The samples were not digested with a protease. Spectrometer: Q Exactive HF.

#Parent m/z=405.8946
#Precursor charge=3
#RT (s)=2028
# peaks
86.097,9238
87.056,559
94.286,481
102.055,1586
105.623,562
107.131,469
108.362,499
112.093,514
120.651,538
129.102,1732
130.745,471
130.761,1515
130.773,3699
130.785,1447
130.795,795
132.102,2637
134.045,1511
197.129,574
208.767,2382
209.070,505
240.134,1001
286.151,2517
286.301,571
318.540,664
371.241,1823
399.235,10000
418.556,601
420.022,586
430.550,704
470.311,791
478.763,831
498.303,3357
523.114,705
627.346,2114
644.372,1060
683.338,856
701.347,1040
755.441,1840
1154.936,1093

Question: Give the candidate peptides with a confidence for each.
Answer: RELVEKNSQL
ID confidence: almost certain

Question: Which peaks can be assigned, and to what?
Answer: 86.097 imm(L/I), 87.056 imm(N), 102.055 imm(E), 132.102 y1, 286.151 b2, 371.241 a3, 399.235 b3, 470.311 a4, 478.763 b8^2, 498.303 b4, 627.346 b5, 701.347 y6-17, 755.441 b6

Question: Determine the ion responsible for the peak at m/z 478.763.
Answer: The peak at m/z 478.763 is the ion b8^2, which here means the first 8 residues (RELVEKNS), charge 2+.

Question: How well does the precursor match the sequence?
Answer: Theoretical m/z 405.8946; mass error +0.1 ppm.

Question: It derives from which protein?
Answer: TSC22 domain family protein 3 (TSC22D3, Q99576), residues 81 to 90.

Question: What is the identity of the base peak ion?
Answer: The peak at m/z 399.235 is b3: the first 3 residues (REL), charge 1+.